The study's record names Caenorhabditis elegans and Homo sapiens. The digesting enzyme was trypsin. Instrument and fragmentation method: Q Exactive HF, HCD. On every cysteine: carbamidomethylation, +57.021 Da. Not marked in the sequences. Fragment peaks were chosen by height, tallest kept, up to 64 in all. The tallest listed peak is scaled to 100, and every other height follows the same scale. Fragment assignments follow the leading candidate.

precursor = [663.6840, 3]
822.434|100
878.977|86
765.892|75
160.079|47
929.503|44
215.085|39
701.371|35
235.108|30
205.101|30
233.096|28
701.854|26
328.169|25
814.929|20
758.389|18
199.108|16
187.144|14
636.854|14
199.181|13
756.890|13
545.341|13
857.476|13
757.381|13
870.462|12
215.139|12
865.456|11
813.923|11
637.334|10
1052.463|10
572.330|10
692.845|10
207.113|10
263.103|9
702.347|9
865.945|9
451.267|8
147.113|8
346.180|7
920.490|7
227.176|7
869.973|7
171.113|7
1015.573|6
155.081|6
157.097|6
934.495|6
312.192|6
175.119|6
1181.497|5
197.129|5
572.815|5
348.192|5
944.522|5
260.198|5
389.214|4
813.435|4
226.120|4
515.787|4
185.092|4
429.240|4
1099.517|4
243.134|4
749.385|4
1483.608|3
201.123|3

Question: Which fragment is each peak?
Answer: 147.113 (y1 +K) | 260.198 (y2 +L) | 545.341 (y4 +ER) | 451.267 (y7++ +RAE) | 515.787 (y8++ +E) | 572.330 (y9++ +L) | 636.854 (y10++ +E) | 701.371 (y11++ +E) | 765.892 (y12++ +E) | 822.434 (y13++ +L) | 878.977 (y14++ +L) | 929.503 (y15++ +T) | 233.096 (b2 +MT) | 346.180 (b3 +L) | 756.890 (y12-H2O++) | 757.381 (y12-NH3++) | 813.435 (y13-H2O++) | 813.923 (y13-NH3++) | 869.973 (y14-H2O++) | 870.462 (y14-NH3++) | 920.490 (y15-H2O++) | 215.085 (b2-H2O) | 328.169 (b3-H2O) | 205.101 (a2) | 187.144 (internal TL-CO) | 197.129 (internal TL-H2O) | 199.181 (internal LL-CO) | 215.139 (internal TL) | 227.176 (internal LL) | 243.134 (internal LE)

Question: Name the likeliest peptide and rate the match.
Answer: MTLLEEELERAEERLK
Match confidence: near certain

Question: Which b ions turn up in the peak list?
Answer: b2 and b3.

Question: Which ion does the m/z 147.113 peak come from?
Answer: The peak at m/z 147.113 comes from y1, that is, the last residue (K), charge 1+.

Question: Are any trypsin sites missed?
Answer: 2; cleavage was missed after R10 and R14.